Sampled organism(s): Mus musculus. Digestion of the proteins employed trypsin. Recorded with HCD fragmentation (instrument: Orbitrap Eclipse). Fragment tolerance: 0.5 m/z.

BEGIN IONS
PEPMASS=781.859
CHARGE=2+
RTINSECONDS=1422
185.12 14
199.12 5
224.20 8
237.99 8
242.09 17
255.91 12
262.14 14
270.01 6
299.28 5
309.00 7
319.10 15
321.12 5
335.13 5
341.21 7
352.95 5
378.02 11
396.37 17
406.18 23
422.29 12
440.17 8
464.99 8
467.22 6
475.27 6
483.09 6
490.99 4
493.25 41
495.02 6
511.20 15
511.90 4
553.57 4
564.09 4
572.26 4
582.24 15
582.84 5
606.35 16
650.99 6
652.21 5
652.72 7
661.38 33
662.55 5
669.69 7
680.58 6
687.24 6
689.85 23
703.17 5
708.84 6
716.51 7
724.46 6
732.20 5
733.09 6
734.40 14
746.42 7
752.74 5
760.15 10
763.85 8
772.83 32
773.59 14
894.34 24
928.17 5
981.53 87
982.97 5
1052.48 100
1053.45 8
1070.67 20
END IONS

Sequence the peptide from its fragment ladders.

Precursor neutral mass is 1561.703 Da (m/z 781.859, charge state 2+).

y series, read from the C-terminus, beginning at water plus a proton (19.018):
y2 262.14: +243.12 = possibly D + K/Q, or E + N, or G + W, or R + S (order not shown)
y3 319.10: +56.96 = G
y4 406.18: +87.08 = S
y5 493.25: +87.07 = S
y6 606.35: +113.10 = L/I
y7 734.40: +128.05 = K/Q
y8 894.34: +159.94 = C(+57.02)
y9 981.53: +87.19 = S
y10 1052.48: +70.95 = A
MH+ - last y ion: 510.23 = an unassigned stretch

b series read N-terminus first; origin at a proton (1.007):
b2 185.12: +184.11 = possibly A + L/I, or P + S (order not shown)
b3 242.09: +56.97 = G
b5 440.17: +198.08 = possibly P + T, or V + V (order not shown)
b6 511.20: +71.03 = A
b7 582.24: +71.04 = A

That gives [gap 184.11]G[gap 198.08]AASC(cam)(K/Q)LSSG[gap 243.12]; these steps do not settle the rest. L stands for leucine or isoleucine, which have the same mass.

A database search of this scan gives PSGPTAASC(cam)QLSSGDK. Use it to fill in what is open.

Gap 184.11 -> PS (184.085)
Gap 198.08 -> PT (198.100)
Gap 243.12 -> DK (243.122)
The peptide's calculated mass is 1561.704 Da.

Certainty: 99%
Ion assignments: {"1052.48": "y10", "981.53": "y9", "493.25": "y5", "661.38": "y13 2+", "772.83": "precursor-H2O 2+", "894.34": "y8", "689.85": "y14 2+", "406.18": "y4", "242.09": "b3", "606.35": "y6", "319.10": "y3", "511.20": "b6", "582.24": "b7", "262.14": "y2", "185.12": "b2", "734.40": "y7", "422.29": "b5-H2O", "224.20": "b3-H2O", "440.17": "b5", "475.27": "y5-H2O", "321.12": "b4-H2O"}